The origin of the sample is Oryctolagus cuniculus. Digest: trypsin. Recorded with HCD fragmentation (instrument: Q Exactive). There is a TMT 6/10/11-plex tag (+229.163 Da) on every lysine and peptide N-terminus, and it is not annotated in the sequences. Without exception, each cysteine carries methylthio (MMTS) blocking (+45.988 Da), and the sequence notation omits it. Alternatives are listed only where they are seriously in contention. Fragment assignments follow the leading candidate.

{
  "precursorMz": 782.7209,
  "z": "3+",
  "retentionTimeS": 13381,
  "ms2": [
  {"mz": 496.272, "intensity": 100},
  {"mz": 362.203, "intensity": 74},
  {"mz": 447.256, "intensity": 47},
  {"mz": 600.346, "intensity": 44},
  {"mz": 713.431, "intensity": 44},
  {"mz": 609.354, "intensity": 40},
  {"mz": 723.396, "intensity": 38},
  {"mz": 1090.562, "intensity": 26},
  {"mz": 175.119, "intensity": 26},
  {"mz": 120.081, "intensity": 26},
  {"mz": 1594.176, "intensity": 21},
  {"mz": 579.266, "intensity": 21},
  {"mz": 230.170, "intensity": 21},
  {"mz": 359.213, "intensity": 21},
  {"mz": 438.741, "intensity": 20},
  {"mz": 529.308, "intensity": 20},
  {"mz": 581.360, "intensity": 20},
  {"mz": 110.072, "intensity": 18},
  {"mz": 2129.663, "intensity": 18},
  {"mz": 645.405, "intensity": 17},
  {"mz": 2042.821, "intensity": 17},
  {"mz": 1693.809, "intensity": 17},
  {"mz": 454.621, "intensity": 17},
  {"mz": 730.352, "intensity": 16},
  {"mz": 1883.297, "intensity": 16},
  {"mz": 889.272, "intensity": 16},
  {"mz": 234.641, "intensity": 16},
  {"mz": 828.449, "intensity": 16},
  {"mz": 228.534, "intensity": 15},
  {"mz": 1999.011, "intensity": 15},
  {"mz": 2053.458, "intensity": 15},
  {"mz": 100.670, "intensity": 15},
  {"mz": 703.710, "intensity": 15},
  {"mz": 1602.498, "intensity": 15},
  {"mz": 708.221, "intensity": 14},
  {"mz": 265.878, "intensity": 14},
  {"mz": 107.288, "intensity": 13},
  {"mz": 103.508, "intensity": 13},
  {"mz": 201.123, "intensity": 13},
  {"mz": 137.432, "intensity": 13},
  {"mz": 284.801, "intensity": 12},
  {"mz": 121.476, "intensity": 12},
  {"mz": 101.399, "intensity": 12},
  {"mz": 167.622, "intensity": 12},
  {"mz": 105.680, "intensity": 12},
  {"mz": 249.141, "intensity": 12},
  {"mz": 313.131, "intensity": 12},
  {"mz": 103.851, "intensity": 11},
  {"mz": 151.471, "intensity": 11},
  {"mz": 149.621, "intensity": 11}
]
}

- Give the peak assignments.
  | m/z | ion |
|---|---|
| 175.12 | y1 |
| 529.31 | y5 |
| 600.35 | y6 |
| 713.43 | y7 |
| 828.45 | y8 |
| 1090.56 | y10 |
| 359.21 | b1 |
| 496.27 | b2 |
| 609.35 | b3 |
| 723.40 | b4 |
| 362.20 | b4^2 |
| 447.26 | b6^2 |
| 579.27 | b8^2 |
| 438.74 | b6-17^2 |
| 581.36 | a3 |
| 201.12 | int(SI) |
| 110.07 | H immonium |
| 120.08 | F immonium |
| 230.17 | tag ion |

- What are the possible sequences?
  EHINLGCDVDFDIAGPSIR (99%)

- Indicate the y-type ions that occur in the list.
  y1, y5, y6, y7, y8 and y10.